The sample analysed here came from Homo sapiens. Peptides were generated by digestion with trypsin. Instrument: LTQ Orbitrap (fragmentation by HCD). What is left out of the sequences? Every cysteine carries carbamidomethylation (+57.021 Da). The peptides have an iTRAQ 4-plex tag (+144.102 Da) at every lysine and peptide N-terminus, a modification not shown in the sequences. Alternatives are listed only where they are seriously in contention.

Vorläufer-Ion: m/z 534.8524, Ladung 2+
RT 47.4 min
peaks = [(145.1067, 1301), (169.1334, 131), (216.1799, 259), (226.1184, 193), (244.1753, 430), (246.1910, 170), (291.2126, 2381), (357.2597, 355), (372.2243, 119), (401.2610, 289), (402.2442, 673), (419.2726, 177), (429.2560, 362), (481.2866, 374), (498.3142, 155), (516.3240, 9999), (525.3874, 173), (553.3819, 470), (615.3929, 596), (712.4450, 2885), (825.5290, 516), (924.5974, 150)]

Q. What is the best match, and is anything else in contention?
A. VLPVPQK
Probability correct: 99%

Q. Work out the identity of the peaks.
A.
y3	516.3240
y5	712.4450
y1	291.2126
y2-17	402.2442
y4	615.3929
y6	825.5290
b4	553.3819
b1	244.1753
b2	357.2597
y2-18	401.2610
a1	216.1799
int. PQ	226.1184
y2	419.2726
a4	525.3874
y3-18	498.3142

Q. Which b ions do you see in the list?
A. b1, b2 and b4.

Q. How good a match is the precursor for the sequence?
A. The error is -4.1 ppm, given a calculated m/z of 534.8546.

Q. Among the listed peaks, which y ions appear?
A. y1, y2, y3, y4, y5 and y6.